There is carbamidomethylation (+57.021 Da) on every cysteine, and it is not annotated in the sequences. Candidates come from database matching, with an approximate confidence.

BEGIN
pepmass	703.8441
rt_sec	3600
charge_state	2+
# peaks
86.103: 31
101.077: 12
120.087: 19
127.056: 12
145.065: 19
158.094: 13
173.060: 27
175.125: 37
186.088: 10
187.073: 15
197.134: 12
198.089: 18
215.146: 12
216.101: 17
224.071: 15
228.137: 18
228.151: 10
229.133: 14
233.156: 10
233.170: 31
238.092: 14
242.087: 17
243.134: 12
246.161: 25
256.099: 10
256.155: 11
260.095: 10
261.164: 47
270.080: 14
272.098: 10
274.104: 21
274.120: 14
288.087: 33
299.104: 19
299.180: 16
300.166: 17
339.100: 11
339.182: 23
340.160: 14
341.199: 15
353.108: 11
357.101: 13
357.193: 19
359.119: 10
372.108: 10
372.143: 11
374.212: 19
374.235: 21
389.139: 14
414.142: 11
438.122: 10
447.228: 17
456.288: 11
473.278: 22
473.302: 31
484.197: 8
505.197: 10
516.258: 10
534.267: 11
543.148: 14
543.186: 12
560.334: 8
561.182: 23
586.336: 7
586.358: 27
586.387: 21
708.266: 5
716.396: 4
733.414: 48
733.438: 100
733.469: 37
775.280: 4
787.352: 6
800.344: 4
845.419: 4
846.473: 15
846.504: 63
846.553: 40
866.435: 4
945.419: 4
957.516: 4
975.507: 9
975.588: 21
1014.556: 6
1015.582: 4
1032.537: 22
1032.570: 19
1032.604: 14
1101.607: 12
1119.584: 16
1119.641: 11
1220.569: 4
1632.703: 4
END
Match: DGDSGEIFIVQAR (99%)
Molecular formula: C60H95N17O22; Precursor error: -7.2 ppm; Explained intensity: 43%; Bond coverage: 11 of 12; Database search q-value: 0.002; Observed mass: 1405.674 Da; Order not fixed by the main ion series: D1-G2
Assignments: 175.125 = y1, 246.161 = y2, 374.212 = y3, 473.278 = y4, 586.358 = y5, 733.438 = y6, 846.504 = y7, 975.588 = y8, 1032.570 = y9, 1119.641 = y10, 560.334 = y10++, 173.060 = b2, 288.087 = b3, 561.182 = b6, 158.094 = y1-NH3, 228.151 = y2-H2O, 229.133 = y2-NH3, 357.193 = y3-NH3, 716.396 = y6-NH3, 957.516 = y8-H2O, 1014.556 = y9-H2O, 1015.582 = y9-NH3, 1101.607 = y10-H2O, 270.080 = b3-H2O, 357.101 = b4-H2O, 414.142 = b5-H2O, 543.186 = b6-H2O, 145.065 = a2, 260.095 = a3, 256.099 = int(SGE-H2O), 274.104 = int(SGE), 299.180 = int(VQA), 389.139 = int(DSGE), 447.228 = int(GEIF)

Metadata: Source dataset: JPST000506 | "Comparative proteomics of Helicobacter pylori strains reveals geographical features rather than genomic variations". Experimental condition: organism: Helicobacter pylori. Digestion enzyme: trypsin.